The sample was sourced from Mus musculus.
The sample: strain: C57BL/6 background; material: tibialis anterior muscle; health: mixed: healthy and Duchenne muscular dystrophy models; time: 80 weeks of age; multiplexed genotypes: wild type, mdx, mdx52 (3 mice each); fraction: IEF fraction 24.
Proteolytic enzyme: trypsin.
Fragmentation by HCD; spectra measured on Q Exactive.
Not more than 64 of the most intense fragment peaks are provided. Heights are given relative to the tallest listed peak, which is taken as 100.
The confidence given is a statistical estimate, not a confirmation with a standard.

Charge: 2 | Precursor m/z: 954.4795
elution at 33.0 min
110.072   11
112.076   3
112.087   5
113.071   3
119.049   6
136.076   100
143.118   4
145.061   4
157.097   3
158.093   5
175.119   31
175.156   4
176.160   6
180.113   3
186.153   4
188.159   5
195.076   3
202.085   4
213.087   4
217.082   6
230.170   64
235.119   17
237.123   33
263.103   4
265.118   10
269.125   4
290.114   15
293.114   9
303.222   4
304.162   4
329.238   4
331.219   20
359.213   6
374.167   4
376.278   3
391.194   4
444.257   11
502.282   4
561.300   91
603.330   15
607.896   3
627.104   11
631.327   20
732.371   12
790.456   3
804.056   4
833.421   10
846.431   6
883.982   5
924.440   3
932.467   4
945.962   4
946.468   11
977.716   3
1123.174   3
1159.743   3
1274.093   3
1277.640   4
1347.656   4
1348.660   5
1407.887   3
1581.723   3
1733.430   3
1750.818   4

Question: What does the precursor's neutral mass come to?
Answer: Using (m/z − 1.00728) × 2, the mass is 1906.944 Da.

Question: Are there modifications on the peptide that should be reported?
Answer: Yes. Present: a TMT 6/10/11-plex tag on the N-terminus.

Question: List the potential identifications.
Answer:
  [TMT6plex]-TNGETTTQGLDGLSER [0.99]

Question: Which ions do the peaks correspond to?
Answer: 175.119: y1, 304.162: y2, 391.194: y3, 561.300: y5, 846.431: y8, 1277.640: y12, 331.219: b1, 502.282: b3, 631.327: b4, 732.371: b5, 833.421: b6, 1347.656: b11, 158.093: y1-NH3, 374.167: y3-NH3, 303.222: a1, 603.330: a4, 945.962: precursor-NH3^2, 112.087: immonium R-NH3, 230.170: intact tag, 1348.660: b11+i